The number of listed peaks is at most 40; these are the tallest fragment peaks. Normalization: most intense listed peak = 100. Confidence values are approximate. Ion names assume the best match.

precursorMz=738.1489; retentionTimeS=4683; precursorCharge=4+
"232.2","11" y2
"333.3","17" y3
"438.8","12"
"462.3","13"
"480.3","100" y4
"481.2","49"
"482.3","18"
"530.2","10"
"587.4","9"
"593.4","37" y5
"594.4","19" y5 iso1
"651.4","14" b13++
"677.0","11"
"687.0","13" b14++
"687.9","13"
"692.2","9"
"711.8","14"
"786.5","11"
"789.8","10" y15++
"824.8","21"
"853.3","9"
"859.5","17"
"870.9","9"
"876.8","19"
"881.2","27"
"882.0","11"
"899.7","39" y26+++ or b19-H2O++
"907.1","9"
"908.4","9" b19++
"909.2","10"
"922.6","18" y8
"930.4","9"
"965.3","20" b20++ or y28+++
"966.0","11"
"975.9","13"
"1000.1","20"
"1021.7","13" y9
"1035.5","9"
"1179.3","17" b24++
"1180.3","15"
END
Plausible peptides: {"GPVVHGTNLPESLAGSTVVLVDDVLFTGR": "90%"}
Modified residues: none; Elemental formula: C131H213N35O42; Calculated mass: 2948.5607 Da; Matched intensity: 47%; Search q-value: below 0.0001; Source protein: Bifunctional protein PyrR (pyrR, U1F354); Residues: 90-118; Protein's organism: Cutibacterium granulosum; Residues the ladder does not order: G1-L13, G15-V19, D22-V24, G28-R29

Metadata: Source organism: Cutibacterium granulosum DSM 20700. Proteolysis: trypsin. Recorded with CID fragmentation (instrument: Orbitrap Fusion Lumos). Fragment masses are of low resolution, good to about 0.5 m/z.